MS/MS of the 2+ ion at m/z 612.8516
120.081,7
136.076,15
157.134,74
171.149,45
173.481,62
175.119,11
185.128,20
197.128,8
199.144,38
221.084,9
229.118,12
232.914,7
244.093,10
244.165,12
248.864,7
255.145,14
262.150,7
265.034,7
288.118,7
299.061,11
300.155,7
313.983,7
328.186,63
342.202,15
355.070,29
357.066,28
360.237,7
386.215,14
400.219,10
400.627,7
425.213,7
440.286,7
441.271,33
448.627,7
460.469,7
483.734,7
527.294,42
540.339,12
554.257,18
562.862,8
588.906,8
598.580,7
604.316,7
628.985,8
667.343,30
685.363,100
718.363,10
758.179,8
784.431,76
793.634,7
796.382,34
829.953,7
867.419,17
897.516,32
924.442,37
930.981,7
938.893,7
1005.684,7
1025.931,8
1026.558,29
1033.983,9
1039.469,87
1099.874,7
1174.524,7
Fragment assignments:
y1	175.119
y5	527.294
y7	685.363
y8	784.431
y9	897.516
y10	1026.558
b2	199.144
b3	328.186
b4	441.271
b5	540.339
y2-NH3	255.145
a2	171.149
internal VE	229.118
internal VEI	342.202
Ranking:
1. VVEIVASPSAPR - confident, 99%
Modified residues: none
Backbone bonds with an ion: 6 of 11
Source protein: NAD(P)-binding domain-containing protein (CHLRE_11g467755v5, A0A2K3D7X2)
Residues: 289-300
Species: Chlamydomonas reinhardtii
Observed mass: 1223.689 Da
Residues whose order the peaks leave open: A6-S7, P8-P11
Likely co-fragmented peptide: ALDGAELEYSR/2 at m/z 612.30, with b2 185.128, y2 262.150, b3 300.155, y3 425.213, y4 554.257, y5 667.343, y6 796.382, y7 867.419, y8 924.442, y9 1039.469

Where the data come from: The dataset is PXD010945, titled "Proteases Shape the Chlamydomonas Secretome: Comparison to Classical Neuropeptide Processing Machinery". The sample originates from Chlamydomonas reinhardtii. Experimental condition: material: soluble secretome of mating gametes; extract: SDS-PAGE gel slice, tryptic digest. Digestion was done with trypsin. Precursors were fragmented using HCD; instrument: Orbitrap Fusion.